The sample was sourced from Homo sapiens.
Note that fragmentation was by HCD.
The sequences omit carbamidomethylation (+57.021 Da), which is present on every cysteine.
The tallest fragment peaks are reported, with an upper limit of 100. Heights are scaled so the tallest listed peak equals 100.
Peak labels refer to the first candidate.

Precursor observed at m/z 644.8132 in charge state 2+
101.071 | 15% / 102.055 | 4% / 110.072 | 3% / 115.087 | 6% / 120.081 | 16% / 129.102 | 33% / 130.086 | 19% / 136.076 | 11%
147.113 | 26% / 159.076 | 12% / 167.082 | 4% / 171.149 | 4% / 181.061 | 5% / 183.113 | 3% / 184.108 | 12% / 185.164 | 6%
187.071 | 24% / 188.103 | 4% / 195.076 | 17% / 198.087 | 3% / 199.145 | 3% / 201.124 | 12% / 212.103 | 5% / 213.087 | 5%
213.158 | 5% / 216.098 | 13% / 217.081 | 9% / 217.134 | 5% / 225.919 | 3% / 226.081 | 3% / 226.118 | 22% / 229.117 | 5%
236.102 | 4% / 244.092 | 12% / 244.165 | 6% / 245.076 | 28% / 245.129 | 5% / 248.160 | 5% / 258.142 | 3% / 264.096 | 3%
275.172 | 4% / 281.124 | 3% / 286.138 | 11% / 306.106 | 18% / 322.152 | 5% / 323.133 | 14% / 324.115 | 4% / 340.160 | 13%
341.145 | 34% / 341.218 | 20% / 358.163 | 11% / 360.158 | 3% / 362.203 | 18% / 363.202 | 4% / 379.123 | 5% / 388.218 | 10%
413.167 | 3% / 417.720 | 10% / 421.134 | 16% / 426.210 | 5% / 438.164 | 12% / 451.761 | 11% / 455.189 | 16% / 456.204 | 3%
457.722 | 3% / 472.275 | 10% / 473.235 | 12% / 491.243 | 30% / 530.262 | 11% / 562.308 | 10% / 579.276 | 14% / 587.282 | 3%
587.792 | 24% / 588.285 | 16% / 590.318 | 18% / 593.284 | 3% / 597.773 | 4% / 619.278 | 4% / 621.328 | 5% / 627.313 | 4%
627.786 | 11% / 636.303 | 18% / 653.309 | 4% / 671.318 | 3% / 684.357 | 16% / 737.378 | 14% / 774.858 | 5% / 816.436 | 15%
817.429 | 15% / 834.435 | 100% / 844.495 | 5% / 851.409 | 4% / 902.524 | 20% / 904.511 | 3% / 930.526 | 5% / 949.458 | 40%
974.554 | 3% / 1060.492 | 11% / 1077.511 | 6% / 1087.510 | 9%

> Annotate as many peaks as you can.
ion	m/z
y7	834.435
y8	949.458
int(PQD)	341.145
y1-H2O	129.102
y4	491.243
y1	147.113
y10^2	587.792
int(PQ)	226.118
y1-NH3	130.086
y3	362.203
precursor-NH3^2	636.303
y5	590.318
b2-NH3	195.076
Imm-F	120.081
b4	455.189
y7-H2O	816.436
Imm-Q	101.071
b3-NH3	323.133
y6	737.378
y10-NH3^2	579.276
int(NT)	216.098
b3	340.160
int(VE-CO)	201.124
a2	184.108
b4-NH3	438.164
int(QD)	244.092
y4-H2O	473.235
y9-NH3	1060.492
y9-H2O^2	530.262
y7^2	417.720
y9	1077.511
b2	212.103
int(PF-CO)	217.134
y2	248.160
int(DP)	213.087
b3-H2O	322.152
int(VE)	229.117
int(PF)	245.129
Imm-E	102.055
int(NT-CO)	188.103
int(PFVEN)	587.282
int(NT-H2O)	198.087

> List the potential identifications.
NPQDPFVENTK
Match probability: 99%

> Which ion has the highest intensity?
Ion y7 is the peak at m/z 834.435: the last 7 residues (PFVENTK), charge 1+.

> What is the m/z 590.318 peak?
mz=590.318; ion=y5; description=the last 5 residues (VENTK), charge 1+

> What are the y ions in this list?
y1, y2, y3, y4, y5, y6, y7, y8, y9 and y10.